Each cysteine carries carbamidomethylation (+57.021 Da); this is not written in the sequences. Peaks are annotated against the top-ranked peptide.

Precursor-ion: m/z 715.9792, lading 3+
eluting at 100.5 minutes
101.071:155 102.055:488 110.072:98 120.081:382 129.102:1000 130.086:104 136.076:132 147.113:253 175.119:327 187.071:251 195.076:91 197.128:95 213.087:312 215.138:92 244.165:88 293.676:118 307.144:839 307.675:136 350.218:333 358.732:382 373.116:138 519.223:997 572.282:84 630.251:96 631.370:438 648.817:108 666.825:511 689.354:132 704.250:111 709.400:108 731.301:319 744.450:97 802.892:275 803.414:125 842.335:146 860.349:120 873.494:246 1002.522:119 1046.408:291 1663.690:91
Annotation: y_1 (147.113), y_2 (307.144), y_4 (519.223), b_5 (631.370), b_6 (744.450), b_7 (873.494), y_1-H2O (129.102), y_1-NH3 (130.086), y_5-H2O (630.251), y_6-H3PO4 (731.301), y_7-H3PO4 (860.349), y_9-H3PO4 (1046.408), b_5-NH3 2+ (307.675), EG internal (187.071), PD internal (213.087), PDC internal (373.116), Imm-Q (101.071), Imm-E (102.055), Imm-F (120.081)
Candidates, best first:
1. KRAFQLEEGEET(ph)EPDCK - very strong
Modified residues: phosphorylation on T12; Elemental formula: C86H137N24O36PS; Precursor error: +3.4 ppm; Share of listed intensity explained: 65%; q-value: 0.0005; Neutral mass: 2144.916 Da; Stretches of unproven order: K1-Q5, E8-E13, P14-D15

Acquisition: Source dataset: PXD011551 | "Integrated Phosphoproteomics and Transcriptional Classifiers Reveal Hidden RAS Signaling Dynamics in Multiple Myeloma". Species sampled: Homo sapiens. Sample details: health: multiple myeloma; strain: AMO-1; extract: phosphopeptide enrichment (Fe3+-IMAC). Proteins were subjected to digestion with trypsin. The instrument was Q Exactive Plus, and the fragmentation method was HCD.